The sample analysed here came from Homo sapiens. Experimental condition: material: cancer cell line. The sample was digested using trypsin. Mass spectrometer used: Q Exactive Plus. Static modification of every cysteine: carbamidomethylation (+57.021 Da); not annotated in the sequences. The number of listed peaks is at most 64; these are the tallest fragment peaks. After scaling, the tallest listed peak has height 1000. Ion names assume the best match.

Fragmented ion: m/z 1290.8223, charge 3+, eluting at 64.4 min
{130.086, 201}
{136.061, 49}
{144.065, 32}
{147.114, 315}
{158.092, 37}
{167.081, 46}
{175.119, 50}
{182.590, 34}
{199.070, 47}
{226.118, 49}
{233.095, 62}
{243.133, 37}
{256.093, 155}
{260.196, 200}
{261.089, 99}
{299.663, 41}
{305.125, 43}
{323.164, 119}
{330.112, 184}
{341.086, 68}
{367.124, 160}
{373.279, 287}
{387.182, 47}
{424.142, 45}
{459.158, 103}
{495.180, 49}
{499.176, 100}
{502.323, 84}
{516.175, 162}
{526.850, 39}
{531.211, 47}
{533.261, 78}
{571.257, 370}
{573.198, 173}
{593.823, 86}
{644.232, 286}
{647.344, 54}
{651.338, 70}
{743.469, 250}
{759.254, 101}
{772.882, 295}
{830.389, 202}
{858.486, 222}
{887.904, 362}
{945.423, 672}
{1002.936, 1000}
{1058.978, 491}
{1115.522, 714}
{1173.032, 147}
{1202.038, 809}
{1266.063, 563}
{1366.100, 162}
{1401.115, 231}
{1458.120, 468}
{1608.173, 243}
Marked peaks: y1 +K 147.114, y2 +I 260.196, y3 +L 373.279, y4 +E 502.323, y6 +QL 743.469, y7 +D 858.486, y10++ +RGD 593.823, y11++ +D 651.338, y13++ +NE 772.882, y14++ +D 830.389, y15++ +D 887.904, y16++ +D 945.423, y17++ +D 1002.936, y21++ 1202.038, b2 +ME 261.089, y1-NH3 130.086, y25-H3PO4++ 1401.115, b3-H3PO4 330.112, b4-H3PO4 459.158, b5-H3PO4 516.175, b6-H3PO4 573.198, b7-H3PO4 644.232, b8-H3PO4 759.254, a2 233.095, int(LE) 243.133
Candidates:
* MES[Phospho]EGGADDS[Phospho]AEEGDLLDDDDNEDRGDDQLELIK (0.99)
Calculated mass: 3869.4507 Da | Precursor mass error: -1.5 ppm | Matched intensity: 59% | Cleavages seen: 15 of 33 | Neutral mass: 3869.445 Da | Stretches of unproven order: M1-E2, S3-E13, G14-L17, N22-E23, R25-D27, Q29-L30